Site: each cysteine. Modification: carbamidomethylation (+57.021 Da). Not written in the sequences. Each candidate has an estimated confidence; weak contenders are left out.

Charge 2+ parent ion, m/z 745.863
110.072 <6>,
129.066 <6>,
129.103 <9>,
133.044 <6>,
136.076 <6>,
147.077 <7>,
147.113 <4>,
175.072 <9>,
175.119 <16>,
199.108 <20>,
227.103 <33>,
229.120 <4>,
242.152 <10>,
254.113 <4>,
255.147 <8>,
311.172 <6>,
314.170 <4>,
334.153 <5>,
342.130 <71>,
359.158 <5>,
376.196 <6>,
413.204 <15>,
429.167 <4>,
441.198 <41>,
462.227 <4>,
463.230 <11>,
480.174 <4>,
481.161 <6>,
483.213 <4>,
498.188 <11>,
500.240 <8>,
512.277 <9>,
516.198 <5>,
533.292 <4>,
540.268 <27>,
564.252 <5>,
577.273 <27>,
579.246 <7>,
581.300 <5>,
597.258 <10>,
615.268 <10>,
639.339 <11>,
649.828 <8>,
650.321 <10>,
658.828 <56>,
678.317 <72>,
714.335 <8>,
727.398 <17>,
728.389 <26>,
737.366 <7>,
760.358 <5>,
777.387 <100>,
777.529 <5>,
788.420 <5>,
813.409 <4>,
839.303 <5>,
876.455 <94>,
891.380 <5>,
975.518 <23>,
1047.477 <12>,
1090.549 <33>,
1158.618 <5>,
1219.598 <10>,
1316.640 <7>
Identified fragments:
a2	147.077
b2	175.072
y1	175.119
int PE-CO	199.108
int PE	227.103
b3-H2O	254.113
int DVV	314.170
int PED	342.130
y3	376.196
int SPED	429.167
int PEDV	441.198
y4	463.230
b5-H2O	498.188
b5	516.198
int PEDVV	540.268
y5	577.273
b6-H2O	597.258
b6	615.268
int PEDVVV	639.339
y12-H2O²⁺	649.828
y12-NH3²⁺	650.321
y12²⁺	658.828
y6	678.317
b7	714.335
y7-NH3	760.358
y7	777.387
b8	813.409
y8	876.455
y9	975.518
y10	1090.549
y11	1219.598
y12	1316.640
ID: SSPEDVVVTNSSNR
Confidence: 0.99
Mods: none; Formula: C59H99N19O26; Monoisotopic mass: 1489.7009 Da; Bonds covered: 11 of 13; Organism: Mus musculus; Residues the ladder does not order: S12-N13

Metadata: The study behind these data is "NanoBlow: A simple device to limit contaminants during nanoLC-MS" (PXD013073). Biological source: Mus musculus. Whole mouse brain lysed in SDC, reduced/alkylated, trypsin digested, HLB-SPE cleanup; Easy-nLC 1000 with 7 cm C18-AQ column, 12 or 120 min gradients, Q Exactive positive mode, top-15 DDA HCD. Conditions of this sample: material: brain tryptic digest; dose: 100 ng peptide injected. The peptides come from proteins digested with trypsin. The instrument in this experiment was Q Exactive; ions were fragmented by HCD.